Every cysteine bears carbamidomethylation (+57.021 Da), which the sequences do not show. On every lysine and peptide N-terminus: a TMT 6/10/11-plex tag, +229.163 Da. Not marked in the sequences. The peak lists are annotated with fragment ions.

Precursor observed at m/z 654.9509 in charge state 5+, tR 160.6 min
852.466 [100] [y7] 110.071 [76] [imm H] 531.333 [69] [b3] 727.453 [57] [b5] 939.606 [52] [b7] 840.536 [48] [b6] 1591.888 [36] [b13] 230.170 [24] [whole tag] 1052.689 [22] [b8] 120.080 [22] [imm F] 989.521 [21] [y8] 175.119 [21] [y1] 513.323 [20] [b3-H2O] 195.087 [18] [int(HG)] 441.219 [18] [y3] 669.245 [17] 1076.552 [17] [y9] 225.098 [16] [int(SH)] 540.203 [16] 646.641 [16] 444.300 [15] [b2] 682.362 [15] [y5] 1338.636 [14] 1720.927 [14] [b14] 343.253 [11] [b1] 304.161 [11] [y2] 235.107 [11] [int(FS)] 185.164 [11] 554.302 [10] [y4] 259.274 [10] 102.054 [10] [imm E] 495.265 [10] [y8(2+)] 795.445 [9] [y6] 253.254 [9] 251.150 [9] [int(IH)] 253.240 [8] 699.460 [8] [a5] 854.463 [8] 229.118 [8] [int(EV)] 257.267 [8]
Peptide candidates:
1) ITSPVLVIHGTEDEVIDFSHGLQIHER - very high, 99%
Mods: only the fixed ones
Monoisotopic mass: 3269.7247 Da
Precursor error: -2.0 ppm
Share of listed intensity explained: 87%
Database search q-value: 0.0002
Measured neutral mass: 3269.718 Da

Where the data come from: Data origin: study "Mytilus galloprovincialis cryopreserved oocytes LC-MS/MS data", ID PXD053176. Biological source: Mytilus galloprovincialis. Sample conditions: material: oocytes; multiplexed conditions: seawater control, DMSO 1.5 M, ethylene glycol 1.5 M, each cryoprotectant with flash freezing or monitored slow freezing; fraction: 5. The protease used was trypsin. Instrument for these spectra: LTQ Orbitrap Elite.